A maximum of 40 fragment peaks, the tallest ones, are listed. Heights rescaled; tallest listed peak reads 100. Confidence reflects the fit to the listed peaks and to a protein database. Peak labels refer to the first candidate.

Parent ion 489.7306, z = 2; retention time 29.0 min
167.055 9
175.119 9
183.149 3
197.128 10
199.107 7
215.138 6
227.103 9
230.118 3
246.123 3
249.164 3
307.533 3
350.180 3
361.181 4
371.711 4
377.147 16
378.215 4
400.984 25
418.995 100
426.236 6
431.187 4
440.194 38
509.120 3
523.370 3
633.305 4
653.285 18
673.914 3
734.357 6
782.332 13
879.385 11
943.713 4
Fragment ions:
  175.119 y1
  197.128 b2
  361.181 y3
  431.187 y7-H2O²⁺
  440.194 y7²⁺
  653.285 y5
  782.332 y6
  879.385 y7
Potential peptides:
1) VPEYEGER | 0.99
Elemental formula: C42H63N11O16; Monoisotopic mass: 977.4454 Da; Error: +1.2 ppm; Matched intensity: 32%; Bonds covered: 5 of 7; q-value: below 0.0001; Taxon: Aquifex aeolicus

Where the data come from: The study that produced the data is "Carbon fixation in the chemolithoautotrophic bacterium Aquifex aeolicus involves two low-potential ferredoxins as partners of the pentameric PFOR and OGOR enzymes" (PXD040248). Sampled organism(s): Aquifex aeolicus. The proteins were cleaved with trypsin. These are HCD spectra acquired on Q Exactive.